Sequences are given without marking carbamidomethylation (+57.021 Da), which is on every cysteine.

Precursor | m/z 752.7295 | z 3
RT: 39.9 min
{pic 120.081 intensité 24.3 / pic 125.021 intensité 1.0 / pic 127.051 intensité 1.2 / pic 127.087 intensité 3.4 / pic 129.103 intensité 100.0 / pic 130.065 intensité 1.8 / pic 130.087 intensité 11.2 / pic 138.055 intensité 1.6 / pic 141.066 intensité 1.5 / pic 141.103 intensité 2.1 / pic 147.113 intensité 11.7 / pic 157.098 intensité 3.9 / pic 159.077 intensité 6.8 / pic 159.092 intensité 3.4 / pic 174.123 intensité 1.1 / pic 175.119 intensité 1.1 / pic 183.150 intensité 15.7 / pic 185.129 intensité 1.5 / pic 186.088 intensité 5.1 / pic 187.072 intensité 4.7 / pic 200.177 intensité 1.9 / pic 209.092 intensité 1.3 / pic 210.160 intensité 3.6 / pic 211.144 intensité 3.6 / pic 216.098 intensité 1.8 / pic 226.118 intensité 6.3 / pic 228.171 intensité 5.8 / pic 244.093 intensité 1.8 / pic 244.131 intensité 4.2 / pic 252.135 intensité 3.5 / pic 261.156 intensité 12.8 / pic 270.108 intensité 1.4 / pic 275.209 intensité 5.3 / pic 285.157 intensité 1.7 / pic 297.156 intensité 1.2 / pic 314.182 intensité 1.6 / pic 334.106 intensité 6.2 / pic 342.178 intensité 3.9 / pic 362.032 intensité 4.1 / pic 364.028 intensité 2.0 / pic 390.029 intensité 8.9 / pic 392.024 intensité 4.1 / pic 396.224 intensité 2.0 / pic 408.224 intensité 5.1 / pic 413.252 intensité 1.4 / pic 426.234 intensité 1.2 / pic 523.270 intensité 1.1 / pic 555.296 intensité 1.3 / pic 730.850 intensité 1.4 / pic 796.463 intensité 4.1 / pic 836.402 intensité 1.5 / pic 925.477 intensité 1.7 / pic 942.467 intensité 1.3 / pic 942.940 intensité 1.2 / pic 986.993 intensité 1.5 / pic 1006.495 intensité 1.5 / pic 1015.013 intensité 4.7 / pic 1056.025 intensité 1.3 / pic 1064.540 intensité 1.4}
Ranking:
1) KVGQGVINPLSSEAVALFFNK, carrying a calcium ion in place of two protons (+37.947 Da) at an undetermined site (toss-up)
Interpreted peaks: 147.113 -> y1, 261.156 -> y2, 408.224 -> y3, 555.296 -> y4, 730.850 -> y13++, 1015.013 -> y19++, 1064.540 -> y20++, 228.171 -> b2, 413.252 -> b4, 796.463 -> b8, 129.103 -> y1-H2O, 130.087 -> y1-NH3, 244.131 -> y2-NH3, 1006.495 -> y19-NH3++, 1056.025 -> y20-NH3++, 210.160 -> b2-H2O, 211.144 -> b2-NH3, 396.224 -> b4-NH3, 200.177 -> a2, 285.157 -> internal VGQ, 342.178 -> internal VGQG, 120.081 -> F immonium

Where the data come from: The analysed material came from Corallium rubrum. Sample conditions: material: sclerites; extract: insoluble organic matrix (acetic acid insoluble); setting: aquarium-cultured colonies, 18 °C seawater. The digest was prepared with trypsin. Run on Q Exactive HF.